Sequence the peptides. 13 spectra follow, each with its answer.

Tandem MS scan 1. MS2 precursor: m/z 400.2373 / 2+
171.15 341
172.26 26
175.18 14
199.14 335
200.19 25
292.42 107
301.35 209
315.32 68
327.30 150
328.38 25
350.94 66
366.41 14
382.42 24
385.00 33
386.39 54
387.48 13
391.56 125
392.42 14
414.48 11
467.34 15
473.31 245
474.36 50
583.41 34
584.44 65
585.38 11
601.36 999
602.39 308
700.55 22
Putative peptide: VVQSAPAK, 99%
Identified fragments: y6 (601.36); a2 (171.15); b2 (199.14); y6 M+1 (602.39); y5 (473.31); y6(2+) (301.35); b3 (327.30); precursor-H2O(2+) (391.56); y6-H2O(2+) (292.42); y3 (315.32); y7(2+) (350.94); y6-NH3 (584.44); y5 M+1 (474.36); y6-H2O (583.41); y7 (700.55); b5-H2O (467.34); y6-NH3 M+1 (585.38)

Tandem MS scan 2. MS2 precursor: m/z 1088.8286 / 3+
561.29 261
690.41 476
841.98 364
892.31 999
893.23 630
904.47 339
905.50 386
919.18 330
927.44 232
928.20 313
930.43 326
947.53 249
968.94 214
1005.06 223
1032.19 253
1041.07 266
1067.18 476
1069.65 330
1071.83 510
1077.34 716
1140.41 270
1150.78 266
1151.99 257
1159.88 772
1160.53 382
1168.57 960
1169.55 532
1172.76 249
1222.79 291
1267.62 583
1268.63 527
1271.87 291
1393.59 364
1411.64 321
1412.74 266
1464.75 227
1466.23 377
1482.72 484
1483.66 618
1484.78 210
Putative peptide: TNTEASETIYEATATDNNAVTYTLEDGNQK, 90%
Identified fragments: y16(2+) (892.31); y10 (1168.57); y21(2+) (1159.88); y11 (1267.62); y10 M+1 (1169.55); y11 M+1 (1268.63); b14 (1482.72); y6 (690.41); b13-H2O (1393.59); y8 (904.47); b9-NH3 (930.43); b13 (1411.64); b23-H2O(2+) (1222.79); y21-H2O(2+) (1150.78); b13 M+1 (1412.74); y5 (561.29); b9 (947.53); y17(2+) (927.44); b14-H2O (1464.75); y18-H2O(2+) (968.94)

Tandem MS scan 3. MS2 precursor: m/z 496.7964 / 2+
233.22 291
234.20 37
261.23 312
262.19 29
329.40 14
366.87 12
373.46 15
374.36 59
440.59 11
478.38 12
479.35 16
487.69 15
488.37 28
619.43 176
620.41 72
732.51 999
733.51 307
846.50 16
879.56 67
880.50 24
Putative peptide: LFLMDLLK, 99%
Identified fragments: y6 (732.51); b2 (261.23); a2 (233.22); y5 (619.43); b5 (620.41); y7 (879.56); b3 (374.36); y7 M+1 (880.50); b7 (846.50)

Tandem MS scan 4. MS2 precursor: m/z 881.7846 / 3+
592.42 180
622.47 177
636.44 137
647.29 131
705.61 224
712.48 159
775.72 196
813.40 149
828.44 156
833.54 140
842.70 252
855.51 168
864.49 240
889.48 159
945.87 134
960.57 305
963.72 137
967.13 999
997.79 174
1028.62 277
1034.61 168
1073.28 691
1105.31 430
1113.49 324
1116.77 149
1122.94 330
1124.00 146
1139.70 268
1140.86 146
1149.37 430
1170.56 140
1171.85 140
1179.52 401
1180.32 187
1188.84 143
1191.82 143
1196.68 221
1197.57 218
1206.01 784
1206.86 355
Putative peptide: HSNVAITVAADTFENIAGNSNVAISK, 90%
Identified fragments: b24(2+) (1206.01); b23(2+) (1149.37); b22(2+) (1113.49); y10 (960.57); b16(2+) (842.70); b24-H2O(2+) (1196.68); b6 (622.47); y9 (889.48); b16-H2O(2+) (833.54); y12-NH3 (1170.56); b19(2+) (963.72)

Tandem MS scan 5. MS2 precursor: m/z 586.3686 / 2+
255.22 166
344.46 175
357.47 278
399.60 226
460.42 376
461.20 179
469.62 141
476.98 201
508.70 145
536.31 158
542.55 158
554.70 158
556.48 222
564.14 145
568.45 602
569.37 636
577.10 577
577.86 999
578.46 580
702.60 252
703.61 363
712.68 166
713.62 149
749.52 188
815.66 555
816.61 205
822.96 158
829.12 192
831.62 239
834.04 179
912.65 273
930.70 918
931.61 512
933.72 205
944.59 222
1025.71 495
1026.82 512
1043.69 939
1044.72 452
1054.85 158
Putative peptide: KLDLLESLIK, 99%
Identified fragments: precursor-H2O(2+) (577.86); y9 (1043.69); y8 (930.70); y7 (815.66); y8 M+1 (931.61); b9 (1025.71); y9 M+1 (1044.72); y4 (460.42); b3 (357.47); b8 (912.65); y6 (702.60); y7 M+1 (816.61); b6 (712.68)

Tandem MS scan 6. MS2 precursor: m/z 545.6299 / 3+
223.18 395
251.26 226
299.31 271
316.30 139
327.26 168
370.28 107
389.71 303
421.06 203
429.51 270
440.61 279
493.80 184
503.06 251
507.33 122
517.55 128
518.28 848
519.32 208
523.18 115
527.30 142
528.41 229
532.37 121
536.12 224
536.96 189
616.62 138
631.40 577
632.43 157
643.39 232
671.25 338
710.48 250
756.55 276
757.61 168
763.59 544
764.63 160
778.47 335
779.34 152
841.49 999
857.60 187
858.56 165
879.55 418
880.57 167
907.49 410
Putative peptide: LKASNEITFLDEVR, 90%
Identified fragments: y4 (518.28); y5 (631.40); y7 (879.55); y6 (778.47); y6(2+) (389.71); y7(2+) (440.61); b7 (756.55); b8(2+) (429.51); b9(2+) (503.06); b6 (643.39); y4 M+1 (519.32); b8 (857.60); b9-H2O(2+) (493.80); b7 M+1 (757.61); y7 M+1 (880.57); y5 M+1 (632.43); y6 M+1 (779.34); y5(2+) (316.30)

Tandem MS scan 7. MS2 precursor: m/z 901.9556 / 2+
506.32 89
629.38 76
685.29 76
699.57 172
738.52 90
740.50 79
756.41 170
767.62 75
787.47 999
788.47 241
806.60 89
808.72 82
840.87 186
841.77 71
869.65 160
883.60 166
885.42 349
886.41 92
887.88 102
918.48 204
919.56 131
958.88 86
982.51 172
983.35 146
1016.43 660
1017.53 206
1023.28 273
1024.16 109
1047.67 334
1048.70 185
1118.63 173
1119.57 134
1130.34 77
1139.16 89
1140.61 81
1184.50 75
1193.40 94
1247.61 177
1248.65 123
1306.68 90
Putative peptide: EIELAEAEMPALM(ox)ALR, 90%
Identified fragments: y7 (787.47); b9 (1016.43); b8 (885.42); y9 (1047.67); y7 M+1 (788.47); b9 M+1 (1017.53); y8 (918.48); y9 M+1 (1048.70); y11 (1247.61); y10 (1118.63); b7 (756.41); y10 M+1 (1119.57); y8 M+1 (919.56); y11 M+1 (1248.65); b8 M+1 (886.41); b7-H2O (738.52); y4 (506.32); b6 (685.29); b11 (1184.50)

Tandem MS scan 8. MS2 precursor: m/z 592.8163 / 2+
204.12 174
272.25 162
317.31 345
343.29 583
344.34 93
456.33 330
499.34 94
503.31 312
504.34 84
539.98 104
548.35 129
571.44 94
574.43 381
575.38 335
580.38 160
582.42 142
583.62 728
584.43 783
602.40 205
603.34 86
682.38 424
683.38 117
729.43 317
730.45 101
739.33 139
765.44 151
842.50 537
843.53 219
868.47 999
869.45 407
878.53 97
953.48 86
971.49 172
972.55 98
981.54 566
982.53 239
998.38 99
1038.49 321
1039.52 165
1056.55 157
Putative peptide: RADLPEGELGK, 99%
Identified fragments: b8 (868.47); precursor-H2O(2+) (583.62); b3 (343.29); b9 (981.54); y8 (842.50); b6 (682.38); b8 M+1 (869.45); y3 (317.31); b4 (456.33); b10 (1038.49); y7 (729.43); y5 (503.31); b9 M+1 (982.53); y8 M+1 (843.53); y2 (204.12); b10 M+1 (1039.52); b7 (739.33); b6 M+1 (683.38); y7 M+1 (730.45); y5 M+1 (504.34)

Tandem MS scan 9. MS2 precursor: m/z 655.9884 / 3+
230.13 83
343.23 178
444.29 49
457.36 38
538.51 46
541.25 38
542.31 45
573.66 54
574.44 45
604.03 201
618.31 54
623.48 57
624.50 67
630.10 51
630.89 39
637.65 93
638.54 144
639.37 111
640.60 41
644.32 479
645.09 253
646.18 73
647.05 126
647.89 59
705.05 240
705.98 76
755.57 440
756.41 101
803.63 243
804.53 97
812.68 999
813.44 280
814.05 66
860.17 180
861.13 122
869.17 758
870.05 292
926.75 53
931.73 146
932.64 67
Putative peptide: NDLNTSDMHPFIHPLSK, 99%
Identified fragments: y14(2+) (812.68); y15(2+) (869.17); y13(2+) (755.57); y14-H2O(2+) (803.63); y12(2+) (705.05); y10(2+) (604.03); y15-H2O(2+) (860.17); b3 (343.23); b2 (230.13); y16(3+) (618.31); y16(2+) (926.75); y4 (444.29); y9(2+) (538.51); b5-NH3 (541.25); b4 (457.36)

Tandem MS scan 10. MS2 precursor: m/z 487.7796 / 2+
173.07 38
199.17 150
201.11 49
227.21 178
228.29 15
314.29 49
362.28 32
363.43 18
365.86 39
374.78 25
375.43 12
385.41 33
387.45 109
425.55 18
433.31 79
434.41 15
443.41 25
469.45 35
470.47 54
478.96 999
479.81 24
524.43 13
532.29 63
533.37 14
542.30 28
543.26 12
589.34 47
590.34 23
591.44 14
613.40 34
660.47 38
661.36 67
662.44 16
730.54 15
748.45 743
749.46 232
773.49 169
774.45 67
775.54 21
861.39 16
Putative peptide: LLSEVANTK, 99%
Identified fragments: precursor-H2O(2+) (478.96); y7 (748.45); y7 M+1 (749.46); b2 (227.21); a2 (199.17); y4 (433.31); y6 (661.36); y5 (532.29); b3 (314.29); b6 (613.40); y3 (362.28); b5 (542.30); b4 (443.41); y7(2+) (374.78); y6 M+1 (662.44); y4 M+1 (434.41); y5 M+1 (533.37); b5 M+1 (543.26)

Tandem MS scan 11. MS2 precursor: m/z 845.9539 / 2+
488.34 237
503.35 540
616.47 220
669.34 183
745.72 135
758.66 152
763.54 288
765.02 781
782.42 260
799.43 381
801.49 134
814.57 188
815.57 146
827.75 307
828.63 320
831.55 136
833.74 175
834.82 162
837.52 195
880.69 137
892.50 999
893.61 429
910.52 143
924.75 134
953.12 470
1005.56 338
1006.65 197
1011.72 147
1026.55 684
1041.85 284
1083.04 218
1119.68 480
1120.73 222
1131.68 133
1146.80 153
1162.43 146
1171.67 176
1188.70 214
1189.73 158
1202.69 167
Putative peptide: TLEDLNIEFINLTR, 90%
Identified fragments: y7 (892.50); y4 (503.35); y9 (1119.68); y7 M+1 (893.61); b7 (799.43); y8 (1005.56); y6 (763.54); b7-NH3 (782.42); y9 M+1 (1120.73); y5 (616.47); b10 (1188.70); y8 M+1 (1006.65); b6-NH3 (669.34); b10-NH3 (1171.67); b10 M+1 (1189.73); b8-H2O (910.52)

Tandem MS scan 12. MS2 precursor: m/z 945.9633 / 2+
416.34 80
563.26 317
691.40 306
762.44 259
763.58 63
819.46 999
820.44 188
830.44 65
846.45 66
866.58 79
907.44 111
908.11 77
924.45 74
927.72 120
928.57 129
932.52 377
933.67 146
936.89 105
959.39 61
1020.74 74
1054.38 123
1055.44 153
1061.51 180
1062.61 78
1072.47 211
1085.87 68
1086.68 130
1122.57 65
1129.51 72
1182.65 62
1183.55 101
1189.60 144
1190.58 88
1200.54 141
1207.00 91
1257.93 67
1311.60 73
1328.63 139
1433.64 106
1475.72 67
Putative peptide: INTEDEQELGAQFQIR, 99%
Identified fragments: y7 (819.46); y8 (932.52); y4 (563.26); y5 (691.40); y6 (762.44); b9 (1072.47); y7 M+1 (820.44); y9 (1061.51); b9-NH3 (1055.44); y8 M+1 (933.67); y10 (1189.60); b11 (1200.54); b12 (1328.63); b9-H2O (1054.38); y12 (1433.64); precursor-H2O(2+) (936.89); b11-NH3 (1183.55); y10 M+1 (1190.58); y3 (416.34); y9 M+1 (1062.61); b12-NH3 (1311.60); b10 (1129.51); b13 (1475.72); b7 (830.44); y6 M+1 (763.58); b11-H2O (1182.65); b8 (959.39)

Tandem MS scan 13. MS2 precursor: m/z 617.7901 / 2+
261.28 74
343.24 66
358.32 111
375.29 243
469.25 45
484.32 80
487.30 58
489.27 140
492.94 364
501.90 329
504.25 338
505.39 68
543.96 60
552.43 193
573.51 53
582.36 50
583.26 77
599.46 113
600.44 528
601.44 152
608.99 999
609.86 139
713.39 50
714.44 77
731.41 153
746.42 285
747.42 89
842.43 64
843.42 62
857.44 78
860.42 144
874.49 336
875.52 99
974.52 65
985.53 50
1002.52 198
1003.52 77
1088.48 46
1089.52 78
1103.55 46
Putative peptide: MTQQELENNK, 99%
Identified fragments: precursor-H2O(2+) (608.99); y5-NH3 or b5-H2O (600.44); y8-H2O(2+) (492.94); y4 (504.25); y7 (874.49); y8(2+) (501.90); y6 (746.42); y3 (375.29); y8 (1002.52); y9(2+) (552.43); b6 (731.41); b7 (860.42); b4 (489.27); y5-H2O (599.46); y3-NH3 (358.32); y7 M+1 (875.52); y6 M+1 (747.42); y7-NH3 (857.44); y8 M+1 (1003.52); b6-NH3 (714.44); y2 (261.28); y4 M+1 (505.39); b3-H2O (343.24); b8 (974.52); b7-H2O (842.43); y4-NH3 (487.30); y8-NH3 (985.53); b6-H2O (713.39); y9 (1103.55); b9 (1088.48)

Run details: Organisms in this study: Bathymodiolus thermophilus and Bathymodiolus azoricus. Experimental condition: material: gill tissue. For digestion, trypsin was used. Fragment masses are of low resolution, good to about 0.5 m/z.